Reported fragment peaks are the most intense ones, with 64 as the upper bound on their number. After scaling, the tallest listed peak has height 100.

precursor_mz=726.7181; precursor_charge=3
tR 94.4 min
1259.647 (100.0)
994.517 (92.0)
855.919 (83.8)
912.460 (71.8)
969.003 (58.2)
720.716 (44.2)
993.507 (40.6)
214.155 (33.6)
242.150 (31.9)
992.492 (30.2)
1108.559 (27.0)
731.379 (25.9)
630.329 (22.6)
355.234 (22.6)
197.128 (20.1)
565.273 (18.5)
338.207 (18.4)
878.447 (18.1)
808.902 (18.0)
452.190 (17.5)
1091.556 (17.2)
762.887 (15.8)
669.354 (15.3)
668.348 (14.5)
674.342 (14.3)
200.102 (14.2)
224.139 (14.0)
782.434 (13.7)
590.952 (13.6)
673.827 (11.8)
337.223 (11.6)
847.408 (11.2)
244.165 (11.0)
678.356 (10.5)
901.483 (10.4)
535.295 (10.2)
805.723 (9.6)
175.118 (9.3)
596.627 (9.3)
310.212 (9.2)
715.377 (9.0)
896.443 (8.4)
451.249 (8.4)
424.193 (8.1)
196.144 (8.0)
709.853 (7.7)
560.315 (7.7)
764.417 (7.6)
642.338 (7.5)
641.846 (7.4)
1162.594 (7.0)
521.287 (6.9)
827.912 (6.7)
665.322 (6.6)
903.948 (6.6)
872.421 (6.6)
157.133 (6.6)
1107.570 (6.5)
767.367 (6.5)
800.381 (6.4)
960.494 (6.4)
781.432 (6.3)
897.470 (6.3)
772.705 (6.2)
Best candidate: QLILGEAGHPAVNFGNSGQIR - firm
Elemental formula: C95H152N30O29
Share of listed intensity explained: 64%
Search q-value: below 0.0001
Observed mass: 2177.132 Da
Ion assignments: [(175.118, "y1"), (560.315, "y5"), (731.379, "y7"), (878.447, "y8"), (992.492, "y9"), (1091.556, "y10"), (1162.594, "y11"), (1259.647, "y12"), (630.329, "y12^2"), (762.887, "y15^2"), (855.919, "y17^2"), (912.460, "y18^2"), (969.003, "y19^2"), (242.150, "b2"), (355.234, "b3"), (782.434, "b8"), (847.408, "y17-NH3^2"), (903.948, "y18-NH3^2"), (960.494, "y19-NH3^2"), (224.139, "b2-H2O"), (337.223, "b3-H2O"), (338.207, "b3-NH3"), (901.483, "b9-H2O"), (451.249, "b9-H2O^2"), (535.295, "b11-H2O^2"), (641.846, "b13-H2O^2"), (642.338, "b13-NH3^2"), (715.377, "b14-H2O^2"), (993.507, "b20-H2O^2"), (214.155, "a2"), (720.716, "p-H2O^3")]

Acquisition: Conditions of this sample: material: cell lysate; treatment: vehicle (DMSO); time: 4 h. Cleavage enzyme: trypsin. Measurements were performed with Orbitrap Fusion as the instrument.